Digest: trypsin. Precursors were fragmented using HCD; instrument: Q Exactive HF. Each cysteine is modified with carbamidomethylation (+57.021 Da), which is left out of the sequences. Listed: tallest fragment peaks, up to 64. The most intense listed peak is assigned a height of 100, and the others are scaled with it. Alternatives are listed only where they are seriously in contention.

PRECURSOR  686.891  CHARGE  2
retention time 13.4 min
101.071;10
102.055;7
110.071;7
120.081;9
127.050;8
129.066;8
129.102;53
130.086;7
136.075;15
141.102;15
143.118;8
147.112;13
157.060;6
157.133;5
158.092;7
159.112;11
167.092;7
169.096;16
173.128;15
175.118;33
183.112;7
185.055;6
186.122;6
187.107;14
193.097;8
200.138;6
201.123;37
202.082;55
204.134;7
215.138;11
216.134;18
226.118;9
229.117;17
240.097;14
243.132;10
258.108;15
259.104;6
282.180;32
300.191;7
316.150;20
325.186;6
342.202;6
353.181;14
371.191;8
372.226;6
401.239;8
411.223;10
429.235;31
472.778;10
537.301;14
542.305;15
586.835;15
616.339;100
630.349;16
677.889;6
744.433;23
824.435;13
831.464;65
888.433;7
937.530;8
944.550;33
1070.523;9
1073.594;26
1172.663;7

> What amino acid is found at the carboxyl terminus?
Arginine, written R.

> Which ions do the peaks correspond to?
| m/z | ion |
|---|---|
| 175.118 | y1 |
| 616.339 | y6 |
| 744.433 | y7 |
| 831.464 | y8 |
| 944.550 | y9 |
| 472.778 | y9++ |
| 1073.594 | y10 |
| 537.301 | y10++ |
| 1172.663 | y11 |
| 586.835 | y11++ |
| 630.349 | y12++ |
| 201.123 | b2 |
| 300.191 | b3 |
| 429.235 | b4 |
| 158.092 | y1-NH3 |
| 183.112 | b2-H2O |
| 282.180 | b3-H2O |
| 411.223 | b4-H2O |
| 937.530 | b9-H2O |
| 173.128 | a2 |
| 401.239 | a4 |
| 677.889 | prec-H2O++ |
| 159.112 | internal-SV-CO |
| 169.096 | internal-SV-H2O |
| 187.107 | internal-SV |
| 215.138 | internal-EL-CO |
| 216.134 | internal-SK |
| 229.117 | internal-VE |
| 243.132 | internal-EL |
| 316.150 | internal-SVE |
| 342.202 | internal-VEL |
| 371.191 | internal-PTAT |
| 102.055 | E immonium |

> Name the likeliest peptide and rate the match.
LSVELSKPTATAR (prob. 0.99)

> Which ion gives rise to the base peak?
At m/z 616.339: y6, corresponding to the last 6 residues (PTATAR), charge 1+.

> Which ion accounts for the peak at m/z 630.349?
Identity of m/z 630.349: y12++ - the last 12 residues (SVELSKPTATAR), charge 2+.

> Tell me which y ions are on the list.
y1, y6, y7, y8, y9, y10, y11 and y12.